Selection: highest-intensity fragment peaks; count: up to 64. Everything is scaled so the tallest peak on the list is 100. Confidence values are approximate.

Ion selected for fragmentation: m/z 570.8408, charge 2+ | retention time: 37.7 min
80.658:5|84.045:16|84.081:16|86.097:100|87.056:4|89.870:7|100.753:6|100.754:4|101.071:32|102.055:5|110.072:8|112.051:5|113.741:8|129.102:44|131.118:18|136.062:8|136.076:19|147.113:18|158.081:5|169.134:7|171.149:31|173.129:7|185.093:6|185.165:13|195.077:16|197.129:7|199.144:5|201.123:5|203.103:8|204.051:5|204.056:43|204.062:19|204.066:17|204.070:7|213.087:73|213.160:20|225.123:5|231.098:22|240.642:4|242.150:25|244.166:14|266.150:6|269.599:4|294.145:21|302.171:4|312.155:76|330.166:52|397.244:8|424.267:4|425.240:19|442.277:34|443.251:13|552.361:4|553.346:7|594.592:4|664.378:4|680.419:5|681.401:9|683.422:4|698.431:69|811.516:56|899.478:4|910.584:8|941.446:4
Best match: ETVLQPGLRK, 90%
Modifications: none
Share of listed intensity explained: 65%
Backbone bonds with an ion: 4 of 9
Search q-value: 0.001
Residues whose order the peaks leave open: E1-T2, Q5-R9
Assignments: y_1 at 147.113, y_6 at 698.431, y_7 at 811.516, y_8 at 910.584, b_2 at 231.098, b_3 at 330.166, b_4 at 443.251, y_1-H2O at 129.102, y_5-NH3 at 553.346, y_6-NH3 at 681.401, b_2-H2O at 213.087, b_3-H2O at 312.155, b_4-H2O at 425.240, a_1 at 102.055, a_2 at 203.103, a_3 at 302.171, internal-TV-CO at 173.129, internal-VL-CO at 185.165, internal-TV at 201.123, internal-VL at 213.160, internal-LQ at 242.150, internal-PGLR at 424.267, immonium E-H2O at 84.045, immonium K-NH3 at 84.081, immonium L/I at 86.097, immonium Q at 101.071

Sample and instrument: Digestion of the proteins employed trypsin. Data acquired on Q Exactive.